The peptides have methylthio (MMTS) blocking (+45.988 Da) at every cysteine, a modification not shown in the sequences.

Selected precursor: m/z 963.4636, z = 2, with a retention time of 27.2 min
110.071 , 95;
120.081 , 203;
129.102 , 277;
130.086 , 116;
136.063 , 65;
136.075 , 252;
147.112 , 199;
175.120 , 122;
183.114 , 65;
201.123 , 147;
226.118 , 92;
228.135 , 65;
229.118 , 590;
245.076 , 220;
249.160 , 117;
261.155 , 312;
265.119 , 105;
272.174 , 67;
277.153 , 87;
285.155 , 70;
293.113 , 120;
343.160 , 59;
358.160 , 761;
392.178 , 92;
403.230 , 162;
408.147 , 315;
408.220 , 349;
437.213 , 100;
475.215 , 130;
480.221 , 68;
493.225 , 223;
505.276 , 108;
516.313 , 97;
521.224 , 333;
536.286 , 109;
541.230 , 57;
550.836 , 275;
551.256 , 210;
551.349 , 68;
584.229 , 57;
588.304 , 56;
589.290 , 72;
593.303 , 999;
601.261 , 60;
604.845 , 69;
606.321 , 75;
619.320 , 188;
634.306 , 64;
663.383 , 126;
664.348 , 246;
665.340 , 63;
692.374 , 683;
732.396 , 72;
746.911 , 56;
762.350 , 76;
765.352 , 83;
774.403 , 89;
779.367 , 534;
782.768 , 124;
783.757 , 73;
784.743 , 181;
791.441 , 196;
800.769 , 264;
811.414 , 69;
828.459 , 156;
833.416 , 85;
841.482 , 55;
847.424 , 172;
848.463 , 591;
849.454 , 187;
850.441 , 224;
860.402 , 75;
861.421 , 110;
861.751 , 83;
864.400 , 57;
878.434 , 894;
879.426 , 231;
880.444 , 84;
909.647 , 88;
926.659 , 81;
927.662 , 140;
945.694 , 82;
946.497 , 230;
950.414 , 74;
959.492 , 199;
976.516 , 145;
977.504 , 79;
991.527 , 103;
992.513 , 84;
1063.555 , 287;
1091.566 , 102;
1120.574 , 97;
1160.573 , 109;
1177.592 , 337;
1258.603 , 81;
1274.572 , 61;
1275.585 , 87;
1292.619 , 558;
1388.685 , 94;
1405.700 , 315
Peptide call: LDEYLDNSQGVVGQFNK
Match confidence: confident, 99%
Modified residues: none
Share of listed intensity explained: 53%
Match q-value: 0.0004
Neutral mass: 1924.913 Da
Annotated peaks:
- 120.081: imm(F)
- 129.102: y1-H2O
- 130.086: y1-NH3
- 136.075: imm(Y)
- 147.112: y1
- 201.123: a2
- 229.118: b2
- 245.076: internal DE
- 249.160: internal YL-CO
- 261.155: y2
- 265.119: internal EY-CO
- 277.153: internal YL
- 285.155: internal QGV
- 293.113: internal EY
- 343.160: internal LDN
- 358.160: b3
- 392.178: internal YLD
- 408.220: y3
- 493.225: a4
- 521.224: b4
- 536.286: y4
- 593.303: y5
- 634.306: b5
- 692.374: y6
- 774.403: y7-NH3
- 791.441: y7
- 848.463: y8
- 950.414: b8
- 959.492: y9-NH3
- 976.516: y9
- 1063.555: y10
- 1160.573: y11-NH3
- 1177.592: y11
- 1275.585: y12-NH3
- 1292.619: y12
- 1388.685: y13-NH3
- 1405.700: y13

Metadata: Proteolysis: trypsin. Instrument used: Orbitrap Exploris 480. Fragmentation used: HCD.